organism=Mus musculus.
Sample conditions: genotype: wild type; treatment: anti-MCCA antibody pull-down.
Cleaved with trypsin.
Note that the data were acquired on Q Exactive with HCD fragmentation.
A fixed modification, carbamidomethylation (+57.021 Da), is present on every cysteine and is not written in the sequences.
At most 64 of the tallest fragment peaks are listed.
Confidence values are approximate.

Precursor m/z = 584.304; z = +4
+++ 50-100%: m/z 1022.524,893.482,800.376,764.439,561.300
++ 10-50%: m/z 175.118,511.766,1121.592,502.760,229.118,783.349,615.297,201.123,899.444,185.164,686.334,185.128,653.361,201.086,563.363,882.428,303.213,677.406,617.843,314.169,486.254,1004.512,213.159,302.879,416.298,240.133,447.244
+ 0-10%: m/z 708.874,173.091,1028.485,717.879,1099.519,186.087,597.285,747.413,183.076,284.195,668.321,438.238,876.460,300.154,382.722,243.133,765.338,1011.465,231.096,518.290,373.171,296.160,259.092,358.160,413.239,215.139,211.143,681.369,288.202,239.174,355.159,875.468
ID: (+42.01)-KSDLEANVEALVEESSFLRR [0.40] / something else [0.60]
Observed mass: 2333.187 Da
Peak assignments: y1 175.118, b3 373.171, b4 486.254, b5 615.297, b6 686.334, b7 800.376, b8 899.444, b9 1028.485, b10 1099.519, y7-18 876.460, b2-18 240.133, b3-18 355.159, b5-18 597.285, b6-18 668.321, b7-17 783.349, b9-17 1011.465, internal ALV 284.195, internal LEA-18 296.160, internal VEA 300.154, internal LEA 314.169, internal DLE 358.160, internal VEAL 413.239